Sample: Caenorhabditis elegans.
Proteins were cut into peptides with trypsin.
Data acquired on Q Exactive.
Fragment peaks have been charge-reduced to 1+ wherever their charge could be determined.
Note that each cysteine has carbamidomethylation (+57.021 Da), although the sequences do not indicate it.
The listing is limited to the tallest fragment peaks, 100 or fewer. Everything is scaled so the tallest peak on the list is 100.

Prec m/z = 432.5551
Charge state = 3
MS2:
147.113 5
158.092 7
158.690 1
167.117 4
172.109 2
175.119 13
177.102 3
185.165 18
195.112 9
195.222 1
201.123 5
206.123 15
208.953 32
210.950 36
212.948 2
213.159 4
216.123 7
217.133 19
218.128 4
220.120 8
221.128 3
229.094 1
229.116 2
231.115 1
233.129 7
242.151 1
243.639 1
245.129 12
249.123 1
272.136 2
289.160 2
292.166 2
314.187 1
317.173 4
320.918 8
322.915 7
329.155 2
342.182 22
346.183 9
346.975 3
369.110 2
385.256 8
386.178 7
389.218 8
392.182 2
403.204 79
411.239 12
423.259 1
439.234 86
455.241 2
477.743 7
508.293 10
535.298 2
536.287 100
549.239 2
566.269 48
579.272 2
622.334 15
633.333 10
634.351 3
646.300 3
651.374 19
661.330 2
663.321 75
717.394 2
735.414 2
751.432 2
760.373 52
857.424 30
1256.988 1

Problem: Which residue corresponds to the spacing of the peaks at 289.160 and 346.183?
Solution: gap=57.023; residue=glycine (G); residue mass=57.021

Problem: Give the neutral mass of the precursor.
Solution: The calculation (m/z − 1.00728) × 3 returns 1294.643 Da.

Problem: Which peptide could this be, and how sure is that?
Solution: FPPPPPPYGGGGR
Conf.: 0.95

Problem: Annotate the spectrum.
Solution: 536.287 b5; 439.234 b4; 403.204 y5; 663.321 y7; 760.373 y8; 566.269 y6; 857.424 y9; 342.182 b3; 217.133 a2; 175.119 y1; 411.239 a4; 245.129 b2; 633.333 b6; 508.293 a5; 195.112 internal PP; 346.183 y4; 389.218 internal PPPP; 477.743 y10 2+; 158.092 y1-NH3; 386.178 y5-NH3; 167.117 internal PP-CO; 646.300 y7-NH3; 292.166 internal PPP; 329.155 y4-NH3; 549.239 y6-NH3; 289.160 y3; 272.136 y3-NH3; 314.187 a3; 229.094 internal GGGG

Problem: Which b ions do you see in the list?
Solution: b2, b3, b4, b5 and b6.

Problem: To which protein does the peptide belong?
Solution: C3H1-type domain-containing protein (CELE_Y53G8AR.9, Q9N3F7), residues 211 to 223.

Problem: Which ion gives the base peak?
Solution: Identity of m/z 536.287: b5 - the first 5 residues (FPPPP), charge 1+.

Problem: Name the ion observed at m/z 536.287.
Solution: Ion b5 is the peak at m/z 536.287: the first 5 residues (FPPPP), charge 1+.